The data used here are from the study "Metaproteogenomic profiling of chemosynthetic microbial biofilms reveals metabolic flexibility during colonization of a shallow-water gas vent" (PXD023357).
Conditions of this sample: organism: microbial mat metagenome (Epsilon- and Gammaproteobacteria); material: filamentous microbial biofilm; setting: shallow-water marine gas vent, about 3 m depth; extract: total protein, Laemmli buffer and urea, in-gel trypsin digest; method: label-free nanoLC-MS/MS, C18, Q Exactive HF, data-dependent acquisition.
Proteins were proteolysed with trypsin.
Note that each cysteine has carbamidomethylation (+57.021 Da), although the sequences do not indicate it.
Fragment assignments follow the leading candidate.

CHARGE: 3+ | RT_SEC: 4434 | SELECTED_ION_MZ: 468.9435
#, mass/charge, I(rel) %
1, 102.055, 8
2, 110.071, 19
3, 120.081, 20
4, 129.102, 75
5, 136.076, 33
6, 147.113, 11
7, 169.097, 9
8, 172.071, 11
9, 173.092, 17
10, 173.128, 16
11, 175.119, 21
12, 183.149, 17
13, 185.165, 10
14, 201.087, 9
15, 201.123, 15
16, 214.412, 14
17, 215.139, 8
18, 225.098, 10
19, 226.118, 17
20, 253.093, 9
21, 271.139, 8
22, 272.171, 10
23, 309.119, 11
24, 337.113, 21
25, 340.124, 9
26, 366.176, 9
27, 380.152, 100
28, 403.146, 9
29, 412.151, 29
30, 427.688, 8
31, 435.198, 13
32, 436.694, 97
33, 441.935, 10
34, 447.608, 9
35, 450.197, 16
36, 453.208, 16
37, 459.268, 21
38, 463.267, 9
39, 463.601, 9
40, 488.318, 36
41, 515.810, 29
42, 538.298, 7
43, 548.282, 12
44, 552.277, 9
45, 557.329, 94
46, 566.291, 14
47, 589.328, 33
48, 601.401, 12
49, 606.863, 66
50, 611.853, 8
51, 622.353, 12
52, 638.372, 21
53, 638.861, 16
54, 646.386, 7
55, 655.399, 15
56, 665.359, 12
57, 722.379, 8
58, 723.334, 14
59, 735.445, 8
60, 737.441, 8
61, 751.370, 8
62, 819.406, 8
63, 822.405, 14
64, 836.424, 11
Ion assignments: [(175.12, "y1 +R"), (272.17, "y2 +P"), (655.40, "y6"), (459.27, "y8(2+) +YV"), (515.81, "y9(2+) +L"), (589.33, "y10(2+) +M[Oxidation]"), (638.86, "y11(2+) +V"), (638.37, "y6-NH3"), (737.44, "y7-NH3"), (557.33, "y10-CH4SO(2+)"), (606.86, "y11-CH4SO(2+)"), (447.61, "p-CH4SO(3+)"), (463.27, "p-NH3(3+)"), (136.08, "imm. Y"), (463.60, "p-NH3(3+) 13C")]
Leading candidate: KVM[Oxidation]LYVGGLRPR
ID confidence: 0.99
Modifications: oxidation on M3; Molecular formula: C63H109N19O15S; Monoisotopic mass: 1403.8071 Da; Mass error: +1.1 ppm; Matched intensity: 32%; Neutral mass: 1403.809 Da; Stretches of unproven order: Y5-V6, G7-R10